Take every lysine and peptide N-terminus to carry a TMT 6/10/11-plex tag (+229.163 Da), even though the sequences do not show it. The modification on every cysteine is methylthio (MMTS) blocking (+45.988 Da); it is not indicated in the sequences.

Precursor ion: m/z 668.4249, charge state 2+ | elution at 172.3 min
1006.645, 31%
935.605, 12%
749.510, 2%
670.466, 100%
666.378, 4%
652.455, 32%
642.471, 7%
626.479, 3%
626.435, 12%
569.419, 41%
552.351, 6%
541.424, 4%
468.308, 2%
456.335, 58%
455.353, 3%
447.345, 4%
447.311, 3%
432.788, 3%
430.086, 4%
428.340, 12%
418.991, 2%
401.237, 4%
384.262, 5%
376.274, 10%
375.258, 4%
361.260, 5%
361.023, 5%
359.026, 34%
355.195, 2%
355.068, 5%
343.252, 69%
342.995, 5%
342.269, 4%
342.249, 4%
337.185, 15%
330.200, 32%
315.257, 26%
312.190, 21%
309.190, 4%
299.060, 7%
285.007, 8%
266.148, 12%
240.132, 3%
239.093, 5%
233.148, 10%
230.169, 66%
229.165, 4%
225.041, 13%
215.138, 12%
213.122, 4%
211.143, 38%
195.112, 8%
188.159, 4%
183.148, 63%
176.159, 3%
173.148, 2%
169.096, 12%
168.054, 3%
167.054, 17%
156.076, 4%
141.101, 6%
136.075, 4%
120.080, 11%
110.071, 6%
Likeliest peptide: LILTPPAAPLT
Assignment confidence: confident
PTMs: only the fixed ones
Elemental formula: C61[13C]4H111N12[15N]O16
Bond coverage: 7 of 10
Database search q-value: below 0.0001
Residues whose order the peaks leave open: P5-A7, L10-T11
Peak annotations: int PA-CO 141.101, int PA 169.096, int PL-CO 183.148, int PP 195.112, int PL 211.143, y2-H2O 215.138, whole tag 230.169, y2 233.148, int PAA 240.132, int PPA 266.148, y3-H2O 312.190, a1 315.257, y3 330.200, int PPAA 337.185, b1 343.252, y4 401.237, a2 428.340, b2 456.335, a3 541.424, b3 569.419, a4 642.471, b4-H2O 652.455, y7 666.378, b4 670.466, b5-H2O 749.510, b7 935.605, b8 1006.645

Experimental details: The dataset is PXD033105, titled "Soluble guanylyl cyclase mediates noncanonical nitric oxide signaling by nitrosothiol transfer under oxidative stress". Organisms in this study: Mus musculus and Rattus norvegicus. Proteins digested with trypsin, TMT 10-plex labelled, pooled, high-pH RP fractionated; biotinylated (formerly S-nitrosated) peptides enriched by avidin affinity; nano-LC C18 on Orbitrap, data-dependent CID MS/MS. Proteolytic enzyme: trypsin. Source instrument: Q Exactive HF.